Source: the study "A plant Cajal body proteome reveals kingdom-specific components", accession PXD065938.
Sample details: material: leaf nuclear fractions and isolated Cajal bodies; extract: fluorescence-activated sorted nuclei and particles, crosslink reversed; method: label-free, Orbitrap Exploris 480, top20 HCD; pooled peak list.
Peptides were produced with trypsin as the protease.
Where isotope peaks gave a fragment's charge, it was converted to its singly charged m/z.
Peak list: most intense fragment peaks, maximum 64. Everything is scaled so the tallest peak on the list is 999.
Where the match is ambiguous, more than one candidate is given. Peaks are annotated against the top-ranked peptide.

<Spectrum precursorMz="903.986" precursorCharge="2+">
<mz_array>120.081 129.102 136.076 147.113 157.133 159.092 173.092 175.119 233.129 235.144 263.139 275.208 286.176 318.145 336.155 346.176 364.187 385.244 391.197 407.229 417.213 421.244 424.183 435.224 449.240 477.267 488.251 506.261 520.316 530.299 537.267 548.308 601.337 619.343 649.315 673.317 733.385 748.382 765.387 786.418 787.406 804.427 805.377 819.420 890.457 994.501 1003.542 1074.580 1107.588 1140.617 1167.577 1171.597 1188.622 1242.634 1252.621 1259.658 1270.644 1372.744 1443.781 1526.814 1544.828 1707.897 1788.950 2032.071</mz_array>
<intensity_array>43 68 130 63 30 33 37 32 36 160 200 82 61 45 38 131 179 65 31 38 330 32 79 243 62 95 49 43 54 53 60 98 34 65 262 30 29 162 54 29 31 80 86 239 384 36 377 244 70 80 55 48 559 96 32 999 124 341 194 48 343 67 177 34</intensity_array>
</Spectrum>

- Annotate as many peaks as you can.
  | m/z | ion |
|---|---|
| 1259.658 | y13 |
| 1188.622 | y12 |
| 890.457 | y9 |
| 1003.542 | y10 |
| 1544.828 | y16 |
| 1372.744 | y14 |
| 417.213 | b4-H2O |
| 649.315 | y6 |
| 1074.580 | y11 |
| 435.224 | b4 |
| 819.420 | y8 |
| 263.139 | b2 |
| 1443.781 | y15 |
| 364.187 | b3 |
| 748.382 | y7 |
| 235.144 | a2 |
| 346.176 | b3-H2O |
| 136.076 | immonium Y |
| 548.308 | b5 |
| 1242.634 | y13-NH3 |
| 477.267 | y4 |
| 275.208 | y2 |
| 804.427 | b8 |
| 129.102 | y1-H2O |
| 1707.897 | y17 |
| 619.343 | b6 |
| 147.113 | y1 |
| 449.240 | YTAI internal |
| 286.176 | TAI internal |
| 520.316 | a5 |
| 530.299 | b5-H2O |
| 1526.814 | y16-H2O |
| 1171.597 | y12-NH3 |
| 318.145 | YTA-H2O internal |
| 336.155 | YTA internal |
| 407.229 | a4 |
| 173.092 | TA internal |
| 601.337 | b6-H2O |
| 787.406 | b8-NH3 |
| 733.385 | b7 |
| 786.418 | b8-H2O |

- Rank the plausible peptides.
  VYTAIANALAAVGDSDKK
How sure: 99%

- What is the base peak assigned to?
  That peak, m/z 1259.658, is y13: the last 13 residues (ANALAAVGDSDKK), charge 1+.

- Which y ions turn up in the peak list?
  y1, y2, y4, y6, y7, y8, y9, y10, y11, y12, y13, y14, y15, y16 and y17.

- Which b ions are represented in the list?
  b2, b3, b4, b5, b6, b7 and b8.